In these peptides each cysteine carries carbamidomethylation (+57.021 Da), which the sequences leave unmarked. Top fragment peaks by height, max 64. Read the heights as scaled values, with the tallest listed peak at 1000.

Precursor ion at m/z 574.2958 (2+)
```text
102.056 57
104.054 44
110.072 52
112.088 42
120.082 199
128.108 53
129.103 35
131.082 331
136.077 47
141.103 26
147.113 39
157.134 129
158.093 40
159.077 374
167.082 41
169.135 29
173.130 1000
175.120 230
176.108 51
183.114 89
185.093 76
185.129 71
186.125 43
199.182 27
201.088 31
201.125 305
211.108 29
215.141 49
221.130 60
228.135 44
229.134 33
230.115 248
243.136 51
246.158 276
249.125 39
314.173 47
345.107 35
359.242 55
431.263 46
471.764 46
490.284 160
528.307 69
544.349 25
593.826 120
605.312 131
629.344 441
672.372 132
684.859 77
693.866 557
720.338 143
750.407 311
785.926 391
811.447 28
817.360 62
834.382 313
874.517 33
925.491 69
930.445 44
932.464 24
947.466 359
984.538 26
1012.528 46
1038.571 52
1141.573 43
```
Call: SILNDDMLAR
How sure: 99%
PTMs: none | Share of listed intensity explained: 44% | Organism: Candida albicans | Neutral mass: 1146.577 Da
Matched peaks: a_2 at 173.130, y_8 at 947.466, y_7 at 834.382, b_2 at 201.125, y_2 at 246.158, y_1 at 175.120, y_4 at 490.284, y_6 at 720.338, y_5 at 605.312, internal-LA-CO at 157.134, b_2-H2O at 183.114, internal-LA at 185.129, y_7-NH3 at 817.360, y_3 at 359.242, internal-LN at 228.135, y_8-NH3 at 930.445, imm M at 104.054, imm R-NH3 at 112.088, y_1-NH3 at 158.093, internal-NDD at 345.107, y_2-NH3 at 229.134

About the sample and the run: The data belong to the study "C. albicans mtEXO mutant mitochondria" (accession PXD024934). The sample was sourced from Candida albicans. Isolated mitochondria; filter-aided sample preparation with trypsin digestion on 30 kDa spin filters; LC-MS/MS on an LTQ Orbitrap Elite. Proteolysis was carried out with trypsin. The fragmentation method was HCD, and the measurements were made on LTQ Orbitrap Elite.